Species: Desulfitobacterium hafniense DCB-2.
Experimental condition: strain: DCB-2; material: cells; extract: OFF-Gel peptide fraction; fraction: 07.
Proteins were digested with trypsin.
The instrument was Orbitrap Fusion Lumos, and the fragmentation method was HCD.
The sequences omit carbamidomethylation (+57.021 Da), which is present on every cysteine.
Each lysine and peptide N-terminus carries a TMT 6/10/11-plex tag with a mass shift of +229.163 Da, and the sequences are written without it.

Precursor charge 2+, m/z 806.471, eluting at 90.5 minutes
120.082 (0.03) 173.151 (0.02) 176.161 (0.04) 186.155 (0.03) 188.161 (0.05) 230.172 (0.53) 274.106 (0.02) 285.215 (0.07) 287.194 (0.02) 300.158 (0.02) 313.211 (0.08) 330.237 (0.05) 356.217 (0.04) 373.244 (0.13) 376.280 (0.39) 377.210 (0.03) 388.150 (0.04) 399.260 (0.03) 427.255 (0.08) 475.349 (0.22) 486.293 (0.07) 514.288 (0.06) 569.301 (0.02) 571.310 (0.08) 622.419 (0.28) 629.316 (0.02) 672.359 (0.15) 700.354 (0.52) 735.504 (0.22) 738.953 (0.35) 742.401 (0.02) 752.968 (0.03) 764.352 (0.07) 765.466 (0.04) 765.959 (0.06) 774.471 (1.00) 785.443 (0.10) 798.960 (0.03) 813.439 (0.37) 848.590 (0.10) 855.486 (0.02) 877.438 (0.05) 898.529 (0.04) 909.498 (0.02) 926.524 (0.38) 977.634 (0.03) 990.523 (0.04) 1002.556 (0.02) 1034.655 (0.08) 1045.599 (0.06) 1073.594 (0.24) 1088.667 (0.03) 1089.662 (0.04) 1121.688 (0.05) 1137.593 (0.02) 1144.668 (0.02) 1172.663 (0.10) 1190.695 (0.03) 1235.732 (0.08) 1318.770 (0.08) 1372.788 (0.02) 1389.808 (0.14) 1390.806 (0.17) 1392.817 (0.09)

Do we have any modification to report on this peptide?
Yes. The peptide carries the following: oxidation on M1.

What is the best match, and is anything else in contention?
M(+15.99)NSGEILFVK
Conf.: very high

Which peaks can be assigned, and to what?
parent-CH4SO++ (774.471) | tag ion (230.172) | b5-CH4SO (700.354) | y1 (376.280) | b7-CH4SO (926.524) | b6-CH4SO (813.439) | y3 (622.419) | b8-CH4SO (1073.594) | y4 (735.504) | y2 (475.349) | y5 (848.590) | b9-CH4SO (1172.663) | y7 (1034.655) | y9 (1235.732) | b2-CH4SO (427.255) | b4-CH4SO (571.310) | b5 (764.352) | b3-CH4SO (514.288) | y8 (1121.688) | b6 (877.438) | b7 (990.523) | internal-NSGE (388.150) | b1 (377.210) | y6 (977.634) | imm. F (120.082) | internal-SGE (274.106) | b8 (1137.593) | internal-GEI (300.158)